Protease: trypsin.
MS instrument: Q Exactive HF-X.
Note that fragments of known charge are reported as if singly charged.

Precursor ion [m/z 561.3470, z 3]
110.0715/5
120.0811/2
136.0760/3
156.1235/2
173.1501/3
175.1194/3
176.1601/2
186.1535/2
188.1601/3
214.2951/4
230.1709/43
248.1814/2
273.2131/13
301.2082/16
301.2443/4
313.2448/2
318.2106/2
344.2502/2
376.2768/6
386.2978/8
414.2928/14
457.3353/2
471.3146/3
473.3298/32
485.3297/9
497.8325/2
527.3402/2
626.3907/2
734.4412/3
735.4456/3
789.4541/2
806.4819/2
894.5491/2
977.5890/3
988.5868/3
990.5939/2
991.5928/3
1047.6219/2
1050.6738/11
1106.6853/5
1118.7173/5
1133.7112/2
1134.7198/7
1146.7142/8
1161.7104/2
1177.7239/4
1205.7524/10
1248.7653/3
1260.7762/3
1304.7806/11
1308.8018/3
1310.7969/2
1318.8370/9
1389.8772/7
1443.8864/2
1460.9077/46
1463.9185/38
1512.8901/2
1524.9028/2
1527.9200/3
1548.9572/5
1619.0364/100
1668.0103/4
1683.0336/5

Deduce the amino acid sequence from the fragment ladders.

The 3+ precursor ion, m/z 561.3470, has neutral mass 1681.019 Da.

Take water plus a proton (19.018) as the start and read the y series from the C-terminus:
y1 376.2768: +357.2590 = K(+229.16)
y2 473.3298: +97.0530 = P
y(n) 1050.6738: +577.3440 = residues not identified by this step
Taking the last y ion from MH+ leaves 631.35 = residues not identified by this step

For the b series, read from the N-terminus and start from a proton (1.007):
b1 301.2082: +300.2009 = A with the terminal +229.16
b2 414.2928: +113.0846 = L/I
b3 485.3297: +71.0369 = A

From b 485.3297, y 1050.6738 and the neutral mass: 147.03 = M(+15.99)

From these steps alone: [TMT6plex]-ALAM[Oxidation](577.3440 Da)PK[TMT6plex]. Leu and Ile weigh the same, so both are written L.

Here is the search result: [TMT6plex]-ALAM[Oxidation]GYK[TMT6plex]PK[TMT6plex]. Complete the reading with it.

577.3440 = GYK[TMT6plex] (calculated 577.343)
Peptide mass: 1681.021 Da (calculated).

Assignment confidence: high, 99%
Annotated peaks: 136.08: imm(Y), 230.17: cleaved tag, 273.21: a1, 301.21: b1, 376.28: y1, 386.30: a2, 414.29: b2, 457.34: a3, 473.33: y2, 485.33: b3, 1050.67: y5, 1133.71: y6-CH4SO